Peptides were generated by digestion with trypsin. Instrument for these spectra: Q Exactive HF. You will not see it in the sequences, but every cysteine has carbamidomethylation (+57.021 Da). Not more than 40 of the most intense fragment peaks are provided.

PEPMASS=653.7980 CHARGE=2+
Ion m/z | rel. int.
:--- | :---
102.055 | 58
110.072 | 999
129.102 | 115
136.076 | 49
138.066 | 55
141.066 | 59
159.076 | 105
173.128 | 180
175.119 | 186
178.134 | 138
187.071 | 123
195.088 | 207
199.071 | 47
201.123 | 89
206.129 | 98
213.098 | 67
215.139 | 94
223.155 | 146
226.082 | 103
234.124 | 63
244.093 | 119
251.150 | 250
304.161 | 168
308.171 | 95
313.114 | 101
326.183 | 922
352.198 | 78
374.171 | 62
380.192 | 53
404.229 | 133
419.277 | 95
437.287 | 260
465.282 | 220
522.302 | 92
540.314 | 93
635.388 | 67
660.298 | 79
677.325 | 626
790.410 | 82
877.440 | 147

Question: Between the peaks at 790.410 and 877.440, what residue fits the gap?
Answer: The spacing of 87.030 matches serine (S), whose residue mass is 87.032.

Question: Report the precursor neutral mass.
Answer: Computed: 1305.581 Da. Method: (m/z − 1.00728) × 2.

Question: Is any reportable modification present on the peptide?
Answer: No modifications to list.

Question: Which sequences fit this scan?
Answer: GENESIPFEER
Est. probability: 99%

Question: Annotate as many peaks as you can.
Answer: immonium E (102.055); a2 (159.076); y1 (175.119); b2 (187.071); y2 (304.161); PFE internal (374.171); y5-NH3 (660.298); y5 (677.325); y6 (790.410); y7 (877.440)

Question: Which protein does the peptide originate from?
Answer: Uncharacterized protein YNL108C (YNL108C, P53929), residues 211 to 221.